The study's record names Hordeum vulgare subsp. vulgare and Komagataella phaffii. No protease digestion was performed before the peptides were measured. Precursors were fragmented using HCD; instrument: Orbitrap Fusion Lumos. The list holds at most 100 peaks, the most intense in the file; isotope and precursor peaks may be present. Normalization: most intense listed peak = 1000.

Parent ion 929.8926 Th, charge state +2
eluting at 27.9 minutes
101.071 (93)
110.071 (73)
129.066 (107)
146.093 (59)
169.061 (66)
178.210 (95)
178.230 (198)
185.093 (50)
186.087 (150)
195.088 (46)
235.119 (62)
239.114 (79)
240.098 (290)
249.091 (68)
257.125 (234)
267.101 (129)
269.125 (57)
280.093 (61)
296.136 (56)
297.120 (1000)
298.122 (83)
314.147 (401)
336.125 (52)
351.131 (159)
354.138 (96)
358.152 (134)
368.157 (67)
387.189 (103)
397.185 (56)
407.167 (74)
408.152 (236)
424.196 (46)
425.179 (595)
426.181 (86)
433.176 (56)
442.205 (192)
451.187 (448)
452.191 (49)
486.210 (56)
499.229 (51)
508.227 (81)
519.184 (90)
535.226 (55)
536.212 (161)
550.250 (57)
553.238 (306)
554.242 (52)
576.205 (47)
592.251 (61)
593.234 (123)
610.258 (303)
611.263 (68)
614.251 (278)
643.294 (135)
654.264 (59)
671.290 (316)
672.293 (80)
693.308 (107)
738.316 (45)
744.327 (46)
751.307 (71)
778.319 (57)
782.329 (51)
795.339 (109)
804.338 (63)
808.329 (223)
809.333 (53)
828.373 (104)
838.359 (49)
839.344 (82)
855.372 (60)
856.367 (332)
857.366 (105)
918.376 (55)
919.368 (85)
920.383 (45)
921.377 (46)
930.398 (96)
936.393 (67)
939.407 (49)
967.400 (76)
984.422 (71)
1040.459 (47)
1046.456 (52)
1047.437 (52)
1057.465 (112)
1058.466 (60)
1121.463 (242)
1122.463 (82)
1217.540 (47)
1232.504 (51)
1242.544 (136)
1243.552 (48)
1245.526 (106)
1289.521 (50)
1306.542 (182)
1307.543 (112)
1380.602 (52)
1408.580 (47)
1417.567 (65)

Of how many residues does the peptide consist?
The peptide has 17 residues.

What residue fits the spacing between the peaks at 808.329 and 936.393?
A residue mass of 128.059, that of glutamine (Q), matches the observed gap of 128.064.

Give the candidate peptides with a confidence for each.
(pyro)-QGQQQGQGQQGHYPSM(ox)T (99%)

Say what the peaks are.
| m/z | ion |
|---|---|
| 267.101 | y(2) |
| 354.138 | y(3) |
| 451.187 | y(4) |
| 614.251 | y(5) |
| 751.307 | y(6) |
| 808.329 | y(7) |
| 936.393 | y(8) |
| 1121.463 | y(10) |
| 1306.542 | y(12) |
| 169.061 | b(2) |
| 297.120 | b(3) |
| 425.179 | b(4) |
| 553.238 | b(5) |
| 610.258 | b(6) |
| 738.316 | b(7) |
| 795.339 | b(8) |
| 1245.526 | b(12) |
| 249.091 | y(2)-H2O |
| 336.125 | y(3)-H2O |
| 387.189 | y(4)-CH4SO |
| 433.176 | y(4)-H2O |
| 550.250 | y(5)-CH4SO |
| 918.376 | y(8)-H2O |
| 919.368 | y(8)-NH3 |
| 1057.465 | y(10)-CH4SO |
| 1232.504 | y(11)-NH3 |
| 1242.544 | y(12)-CH4SO |
| 1289.521 | y(12)-NH3 |
| 1417.567 | y(13)-NH3 |
| 280.093 | b(3)-NH3 |
| 407.167 | b(4)-H2O |
| 408.152 | b(4)-NH3 |
| 535.226 | b(5)-H2O |
| 536.212 | b(5)-NH3 |
| 592.251 | b(6)-H2O |
| 593.234 | b(6)-NH3 |
| 778.319 | b(8)-NH3 |
| 744.327 | b(14)-H2O 2+ |
| 269.125 | a(3) |
| 397.185 | a(4) |
| 1217.540 | a(12) |
| 921.377 | precursor-NH3 2+ |
| 185.093 | internal PS |
| 186.087 | internal GQ |
| 195.088 | internal GH |
| 257.125 | internal QQ |
| 314.147 | internal GQQ |
| 358.152 | internal GHY |
| 442.205 | internal GQQQ |
| 486.210 | internal QGHY |
| 101.071 | immonium Q |
| 110.071 | immonium H |
| 298.122 | b(3) isotope |
| 426.181 | b(4) isotope |
| 452.191 | y(4) isotope |
| 554.242 | b(5) isotope |
| 611.263 | b(6) isotope |
| 809.333 | y(7) isotope |
| 1058.466 | y(10)-CH4SO isotope |
| 1122.463 | y(10) isotope |
| 1243.552 | y(12)-CH4SO isotope |
| 1307.543 | y(12) isotope |

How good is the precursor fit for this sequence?
Since the calculated m/z is 929.8923, the error works out to +0.3 ppm.

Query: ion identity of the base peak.
The peak at m/z 297.120 is assigned to b(3), which represents the first 3 residues (QGQ), charge 1+.

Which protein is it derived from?
D hordein (A0A8I6WKF6, Hordeum vulgare), residues 399 to 415; it is shared, with other genes numbering 2.